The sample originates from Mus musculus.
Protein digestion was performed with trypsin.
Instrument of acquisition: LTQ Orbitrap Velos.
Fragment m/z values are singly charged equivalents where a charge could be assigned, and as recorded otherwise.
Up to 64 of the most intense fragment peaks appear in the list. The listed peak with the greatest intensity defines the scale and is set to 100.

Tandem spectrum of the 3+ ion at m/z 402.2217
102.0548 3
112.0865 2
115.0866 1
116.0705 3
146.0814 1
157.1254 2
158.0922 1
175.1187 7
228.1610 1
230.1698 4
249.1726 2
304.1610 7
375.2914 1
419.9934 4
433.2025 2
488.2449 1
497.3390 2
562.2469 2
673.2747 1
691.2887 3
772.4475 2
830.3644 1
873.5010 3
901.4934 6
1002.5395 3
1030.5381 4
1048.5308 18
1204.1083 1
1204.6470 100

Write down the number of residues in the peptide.
7 amino acid residues.

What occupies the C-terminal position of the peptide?
Residue: arginine (R).

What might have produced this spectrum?
RK(tmt)EEEER, 0.99

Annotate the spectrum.
175.1187	y1
304.1610	y2
433.2025	y3
562.2469	y4
691.2887	y5
772.4475	b4
901.4934	b5
1030.5381	b6
158.0922	y1-NH3
673.2747	y5-H2O
497.3390	b2-NH3
249.1726	b2-NH3++
873.5010	a5
1002.5395	a6
1204.6470	parent
102.0548	imm. E
112.0865	imm. R-NH3
230.1698	cleaved tag

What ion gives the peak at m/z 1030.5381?
Ion b6 is the peak at m/z 1030.5381: the first 6 residues (RKEEEE), charge 1+.

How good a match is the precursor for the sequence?
Against the calculated m/z of 402.2210, the error is +1.8 ppm.

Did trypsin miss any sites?
The number of missed sites is 2: after R1 and K2.